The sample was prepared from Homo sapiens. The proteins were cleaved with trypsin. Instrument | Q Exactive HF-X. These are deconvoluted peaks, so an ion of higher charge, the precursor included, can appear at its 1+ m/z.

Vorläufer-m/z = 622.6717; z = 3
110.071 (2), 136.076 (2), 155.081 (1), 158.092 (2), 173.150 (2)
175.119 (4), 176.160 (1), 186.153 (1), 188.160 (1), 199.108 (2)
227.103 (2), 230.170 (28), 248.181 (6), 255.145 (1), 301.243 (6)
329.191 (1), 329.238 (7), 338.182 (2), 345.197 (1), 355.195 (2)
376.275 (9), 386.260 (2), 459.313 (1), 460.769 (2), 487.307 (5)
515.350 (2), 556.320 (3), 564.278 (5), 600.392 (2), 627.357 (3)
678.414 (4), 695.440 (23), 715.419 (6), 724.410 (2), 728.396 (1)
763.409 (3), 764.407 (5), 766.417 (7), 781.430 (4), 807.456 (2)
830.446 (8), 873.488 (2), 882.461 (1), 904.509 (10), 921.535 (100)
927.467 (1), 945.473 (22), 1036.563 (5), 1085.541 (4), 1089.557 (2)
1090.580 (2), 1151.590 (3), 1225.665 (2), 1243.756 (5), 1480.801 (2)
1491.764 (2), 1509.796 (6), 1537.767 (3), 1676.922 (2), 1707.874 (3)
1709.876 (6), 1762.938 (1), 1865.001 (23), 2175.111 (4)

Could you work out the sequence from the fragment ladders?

Precursor neutral mass is 1864.993 Da (m/z 622.6717, charge state 3+).

y ions read from the C-terminal end; the starting point is water plus a proton (19.018):
y1 376.275: +357.257 = K(+229.16)
y3 695.440: +319.165 = a gap (could be R + Y, in either order)
y5 921.535: +226.095 = a gap (could be E + P, in either order)
y6 1036.563: +115.028 = D
y7 1151.590: +115.027 = D
y? 1537.767: +386.177 = residues left unassigned
Intact peptide (MH+) less the final y ion: 328.23 = V with the terminal +229.16

Reading the b ions from the N-terminus, with a proton (1.007) as the start:
b1 329.238: +328.231 = V with the terminal +229.16
b2 386.260: +57.022 = G
b3 487.307: +101.047 = T
b4 600.392: +113.085 = L/I
b5 715.419: +115.027 = D
b6 830.446: +115.027 = D
b7 945.473: +115.027 = D

So far the sequence reads [TMT6plex]-VGTLDDD(226.095 Da)(319.165 Da)K[TMT6plex], with masses in place of the unread parts. L is written for L/I.

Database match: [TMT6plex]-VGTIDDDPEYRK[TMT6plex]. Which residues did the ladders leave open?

- PE: calculated 226.095, observed 226.095
- YR: calculated 319.164, observed 319.165
Total: 1864.994 Da calculated, 1864.993 Da from the precursor.

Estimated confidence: 99%
Explained peaks:
| m/z | ion |
|---|---|
| 376.275 | y1 +K[TMT6plex] |
| 695.440 | y3 +YR |
| 921.535 | y5 +PE |
| 1036.563 | y6 +D |
| 1151.590 | y7 +D |
| 1537.767 | y11 |
| 329.238 | b1 +[TMT6plex]-V |
| 386.260 | b2 +G |
| 487.307 | b3 +T |
| 600.392 | b4 +I |
| 715.419 | b5 +D |
| 830.446 | b6 +D |
| 945.473 | b7 +D |
| 515.350 | y2-NH3 |
| 678.414 | y3-NH3 |
| 807.456 | y4-NH3 |
| 904.509 | y5-NH3 |
| 927.467 | b7-H2O |
| 301.243 | a1 |
| 459.313 | a3 |
| 199.108 | PE-CO internal |
| 227.103 | PE internal |
| 136.076 | imm. Y |
| 230.170 | cleaved tag |